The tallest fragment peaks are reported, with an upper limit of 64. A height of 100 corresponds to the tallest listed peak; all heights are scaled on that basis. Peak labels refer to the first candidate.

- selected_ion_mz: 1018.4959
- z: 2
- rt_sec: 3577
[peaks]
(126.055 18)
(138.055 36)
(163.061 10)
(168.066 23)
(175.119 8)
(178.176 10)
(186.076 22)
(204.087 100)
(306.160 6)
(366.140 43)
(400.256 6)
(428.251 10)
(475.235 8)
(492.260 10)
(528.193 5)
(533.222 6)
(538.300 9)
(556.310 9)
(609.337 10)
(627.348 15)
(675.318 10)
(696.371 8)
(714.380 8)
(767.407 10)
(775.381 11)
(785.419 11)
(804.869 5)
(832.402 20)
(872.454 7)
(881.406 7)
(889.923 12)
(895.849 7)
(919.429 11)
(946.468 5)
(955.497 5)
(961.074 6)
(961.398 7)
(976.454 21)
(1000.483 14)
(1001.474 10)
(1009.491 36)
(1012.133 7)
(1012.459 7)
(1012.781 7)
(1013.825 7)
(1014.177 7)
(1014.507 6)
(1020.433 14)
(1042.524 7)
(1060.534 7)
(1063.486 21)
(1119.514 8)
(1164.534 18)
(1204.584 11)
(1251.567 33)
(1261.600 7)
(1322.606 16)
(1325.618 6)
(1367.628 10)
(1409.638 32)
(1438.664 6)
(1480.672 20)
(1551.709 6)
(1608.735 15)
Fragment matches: 175.119 = y1 | 306.160 = y2 | 400.256 = a5 | 428.251 = b5 | 475.235 = y4-NH3 | 492.260 = y4 | 538.300 = b7-H2O | 556.310 = b7 | 609.337 = b8-H2O | 627.348 = b8 | 696.371 = b9-H2O | 714.380 = b9 | 767.407 = b10-H2O | 775.381 = y7 | 785.419 = b10 | 804.869 = y18++ | 832.402 = y8 | 872.454 = b11 | 881.406 = y20-NH3++ | 889.923 = y20++ | 919.429 = y9 | 946.468 = y21++ | 976.454 = y10 | 1009.491 = prec-H2O++ | 1042.524 = b13-H2O | 1060.534 = b13 | 1063.486 = y11 | 1164.534 = y12 | 1204.584 = b15 | 1251.567 = y13 | 1261.600 = b16 | 1322.606 = y14 | 1409.638 = y15 | 1480.672 = y16 | 1551.709 = y17 | 1608.735 = y18
Ranked matches: {"SGLGLGAASASTSGSGPADSVMR": 0.99}
Modifications: none
Chemical formula: C81H138N26O33S
Explained intensity: 52%
Source protein: Microtubule-associated protein 6 (Map6, Q7TSJ2)
Organism: Mus musculus
Measured neutral mass: 2034.977 Da

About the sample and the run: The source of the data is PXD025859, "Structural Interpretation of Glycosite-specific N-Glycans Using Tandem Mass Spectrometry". Recorded for this sample: organism: Mus musculus; material: brain; treatment: sialidase. Proteins were subjected to digestion with trypsin. How were the spectra acquired? On Orbitrap Fusion Lumos, using HCD.